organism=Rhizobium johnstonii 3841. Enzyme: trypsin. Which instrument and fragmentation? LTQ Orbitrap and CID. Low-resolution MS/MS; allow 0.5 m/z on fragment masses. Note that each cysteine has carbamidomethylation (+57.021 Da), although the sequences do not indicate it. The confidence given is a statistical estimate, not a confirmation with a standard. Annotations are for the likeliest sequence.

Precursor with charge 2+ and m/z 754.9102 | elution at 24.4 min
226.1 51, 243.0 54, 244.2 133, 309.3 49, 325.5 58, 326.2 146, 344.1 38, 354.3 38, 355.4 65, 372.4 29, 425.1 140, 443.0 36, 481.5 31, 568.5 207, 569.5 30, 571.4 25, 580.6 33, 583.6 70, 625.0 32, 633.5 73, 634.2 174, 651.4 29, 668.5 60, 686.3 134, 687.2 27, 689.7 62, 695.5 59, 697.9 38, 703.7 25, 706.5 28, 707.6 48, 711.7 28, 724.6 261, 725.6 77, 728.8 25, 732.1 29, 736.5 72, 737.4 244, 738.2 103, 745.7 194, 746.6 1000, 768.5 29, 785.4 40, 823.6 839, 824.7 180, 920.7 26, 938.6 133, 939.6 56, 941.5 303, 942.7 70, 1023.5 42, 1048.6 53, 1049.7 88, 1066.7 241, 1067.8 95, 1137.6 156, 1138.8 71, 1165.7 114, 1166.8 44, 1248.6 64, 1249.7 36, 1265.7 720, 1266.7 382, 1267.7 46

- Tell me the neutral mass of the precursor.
  By the relation M = (m/z − 1.00728) × 2, M is 1507.806 Da.

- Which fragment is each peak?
  244.2,y2 +PK
372.4,y3 +Q
568.5,y5 +PV
724.6,y6 +R
823.6,y7 +V
938.6,y8 +D
1066.7,y9 +Q
1165.7,y10 +V
634.2,y11^2 +T
697.9,y12^2 +Q
243.0,b2 +NQ
344.1,b3 +T
571.4,b5 +VQ
686.3,b6 +D
785.4,b7 +V
941.5,b8 +R
1137.6,b10 +PV
1265.7,b11 +Q
1048.6,y9-H2O
1049.7,y9-NH3
226.1,b2-NH3
326.2,b3-H2O
425.1,b4-H2O
768.5,b7-NH3
745.7,p-H2O^2
569.5,y5 13C
687.2,b6 13C
725.6,y6 13C
824.7,y7 13C
939.6,y8 13C
1067.8,y9 13C
1138.8,b10 13C
1166.8,y10 13C

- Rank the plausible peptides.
  NQTVQDVRPVQPK [secure, 99%]

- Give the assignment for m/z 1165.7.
  m/z 1165.7 = y10; the last 10 residues (VQDVRPVQPK), charge 1+.